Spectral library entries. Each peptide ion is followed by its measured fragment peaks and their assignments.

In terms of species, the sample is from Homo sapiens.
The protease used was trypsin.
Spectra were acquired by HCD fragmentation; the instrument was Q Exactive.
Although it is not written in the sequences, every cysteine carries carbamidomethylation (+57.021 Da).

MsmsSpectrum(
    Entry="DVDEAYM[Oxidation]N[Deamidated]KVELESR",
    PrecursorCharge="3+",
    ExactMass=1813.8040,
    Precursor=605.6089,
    msms=[
    (127.087,3),
    (129.102,4),
    (136.076,10,"Imm-Y"),
    (142.087,3),
    (169.097,3),
    (175.119,5,"y1"),
    (187.108,100,"a2"),
    (187.125,4),
    (187.144,2),
    (201.123,3),
    (207.112,3),
    (213.086,2),
    (215.102,14,"b2"),
    (215.121,2),
    (217.082,4,"internal ES"),
    (230.113,10),
    (245.077,14,"internal DE"),
    (262.151,17,"y2"),
    (316.114,12,"internal DEA"),
    (504.277,5,"y4"),
    (541.279,3),
    (633.317,8,"y5"),
    (638.316,3),
    (643.304,3,"y10^2"),
    (646.834,3),
    (647.322,3),
    (678.825,5,"y11^2"),
    (732.385,8,"y6"),
    (743.346,4,"y12^2"),
    (768.860,11,"y13-CH4SO^2"),
    (800.863,18,"y13^2"),
    (975.505,5,"y8"),
    (1058.547,4,"y9-CH4SO")
]
)
Conf.: confident